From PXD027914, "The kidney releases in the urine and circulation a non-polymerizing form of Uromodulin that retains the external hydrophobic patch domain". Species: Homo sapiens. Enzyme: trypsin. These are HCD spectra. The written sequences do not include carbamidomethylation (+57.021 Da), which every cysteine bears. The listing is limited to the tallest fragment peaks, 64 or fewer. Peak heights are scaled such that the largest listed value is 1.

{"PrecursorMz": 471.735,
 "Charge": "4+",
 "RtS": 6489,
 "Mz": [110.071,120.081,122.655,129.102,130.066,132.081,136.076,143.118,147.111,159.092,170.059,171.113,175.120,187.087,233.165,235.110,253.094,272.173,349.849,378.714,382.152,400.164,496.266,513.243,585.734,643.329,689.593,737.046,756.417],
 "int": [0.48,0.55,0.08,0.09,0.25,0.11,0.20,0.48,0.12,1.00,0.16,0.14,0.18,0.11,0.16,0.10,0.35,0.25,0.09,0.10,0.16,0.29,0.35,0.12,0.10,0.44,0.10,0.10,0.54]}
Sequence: HDFLGDSWGILFSHPR
Match probability: 99%
Mods: none
Formula: C88H122N24O23
Theoretical neutral mass: 1882.9115 Da
Matched intensity: 77%
Bond coverage: 8 of 15
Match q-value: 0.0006
Precursor neutral mass: 1882.911 Da
Peptide ends: one end was not made by the enzyme
Fragment matches: 110.071 is imm(H); 120.081 is imm(F); 143.118 is LG-CO internal; 159.092 is imm(W); 171.113 is LG internal; 175.120 is y1; 235.110 is FS internal; 253.094 is b2; 272.173 is y2; 378.714 is y6++; 382.152 is b3-H2O; 400.164 is b3; 496.266 is y4; 513.243 is b4; 643.329 is y5; 756.417 is y6